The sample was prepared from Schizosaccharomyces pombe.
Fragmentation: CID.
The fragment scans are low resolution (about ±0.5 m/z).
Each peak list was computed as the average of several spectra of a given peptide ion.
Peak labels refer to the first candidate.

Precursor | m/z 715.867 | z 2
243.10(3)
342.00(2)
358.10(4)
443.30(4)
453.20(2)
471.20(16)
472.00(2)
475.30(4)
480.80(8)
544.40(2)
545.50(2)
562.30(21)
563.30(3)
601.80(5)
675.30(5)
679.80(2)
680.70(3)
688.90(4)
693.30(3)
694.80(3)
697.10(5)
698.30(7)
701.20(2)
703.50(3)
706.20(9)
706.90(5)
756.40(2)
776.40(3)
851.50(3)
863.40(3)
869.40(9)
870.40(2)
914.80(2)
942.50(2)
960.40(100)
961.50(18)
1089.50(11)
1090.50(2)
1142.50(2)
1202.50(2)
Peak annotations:
- 475.30: y3 +WNR
- 562.30: y4 +S
- 675.30: y5 +I
- 776.40: y6 +T
- 863.40: y7 +S
- 960.40: y8 +P
- 480.80: y8^2+
- 1089.50: y9 +E
- 601.80: y10^2+ +I
- 471.20: b4
- 756.40: b7 +PST
- 869.40: b8 +I
- 1142.50: b10 +SW
- 942.50: y8-18
- 453.20: b4-18
- 851.50: b8-18
- 443.30: a4
- 706.90: precursor-18^2+
- 563.30: y4 isotope
- 870.40: b8 isotope
- 961.50: y8 isotope
- 1090.50: y9 isotope
Leading candidate: LDIEPSTISWNR
P(correct): 99%
Calculated monoisotopic mass: 1429.7201 Da | Explained intensity: 79% | Backbone bonds with an ion: 9 of 11 | Source protein: C-1-tetrahydrofolate synthase, cytoplasmic (SPBC839.16, Q8WZJ7) | Location: 514-525 | Organism: Schizosaccharomyces pombe